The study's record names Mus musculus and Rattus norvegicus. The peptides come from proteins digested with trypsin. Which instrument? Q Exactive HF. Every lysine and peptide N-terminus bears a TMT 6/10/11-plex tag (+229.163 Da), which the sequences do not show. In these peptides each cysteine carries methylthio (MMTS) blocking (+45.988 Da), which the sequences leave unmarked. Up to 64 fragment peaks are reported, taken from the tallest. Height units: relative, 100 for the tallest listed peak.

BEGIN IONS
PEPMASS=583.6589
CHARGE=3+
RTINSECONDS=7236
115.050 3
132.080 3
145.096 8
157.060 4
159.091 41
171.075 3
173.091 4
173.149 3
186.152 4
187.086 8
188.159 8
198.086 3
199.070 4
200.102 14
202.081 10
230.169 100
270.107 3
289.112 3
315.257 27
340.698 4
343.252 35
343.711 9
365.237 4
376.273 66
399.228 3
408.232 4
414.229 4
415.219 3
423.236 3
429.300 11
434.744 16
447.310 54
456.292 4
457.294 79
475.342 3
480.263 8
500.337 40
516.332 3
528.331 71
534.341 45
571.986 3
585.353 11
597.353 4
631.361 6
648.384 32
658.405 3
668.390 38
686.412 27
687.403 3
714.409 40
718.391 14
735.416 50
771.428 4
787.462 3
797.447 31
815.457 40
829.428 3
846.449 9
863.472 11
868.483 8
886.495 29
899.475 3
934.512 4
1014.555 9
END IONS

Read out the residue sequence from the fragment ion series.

Given a precursor m/z of 583.6589 and a charge of 3+, the neutral mass equals 1747.955 Da.

y series, C-terminal end first, starting from the mass of water plus a proton (19.018):
y1 376.273: +357.255 = K(+229.16)
y2 447.310: +71.037 = A
y3 534.341: +87.031 = S
y4 648.384: +114.043 = N
y5 735.416: +87.032 = S
y6 863.472: +128.056 = Q
y7 934.512: +71.040 = A
What is left from the last y ion to MH+: 814.45 = a gap of unknown composition

The b-ion series, read from the N-terminus, with a start of 1.007 (one proton):
b1 343.252: +342.245 = L/I with the terminal +229.16
b2 457.294: +114.042 = N
b3 528.331: +71.037 = A
b4 714.409: +186.078 = W
b5 815.457: +101.048 = T
b6 886.495: +71.038 = A
b7 1014.555: +128.060 = Q

Peptide matched to the spectrum: INAWTAQSNSAK, computed mass 1747.962 Da. Telling L from I takes more than these masses.

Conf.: confident
Peaks accounted for: 230.17 = cleaved tag | 457.29 = b2 | 528.33 = b3 | 376.27 = y1 | 447.31 = y2 | 735.42 = y5 | 534.34 = y3 | 159.09 = immonium W | 500.34 = a3 | 815.46 = b5 | 714.41 = b4 | 343.25 = b1 | 648.38 = y4 | 797.45 = b5-H2O | 886.50 = b6 | 315.26 = a1 | 686.41 = a4 | 200.10 = int. AQ | 718.39 = y5-NH3 | 863.47 = y6 | 429.30 = a2 | 202.08 = int. SN | 846.45 = y6-NH3 | 1014.56 = b7 | 868.48 = b6-H2O | 145.10 = int. TA-CO | 631.36 = y4-NH3 | 173.09 = int. TA | 934.51 = y7 | 787.46 = a5 | 423.24 = y6-H2O 2+ | 516.33 = y3-H2O | 289.11 = int. SNS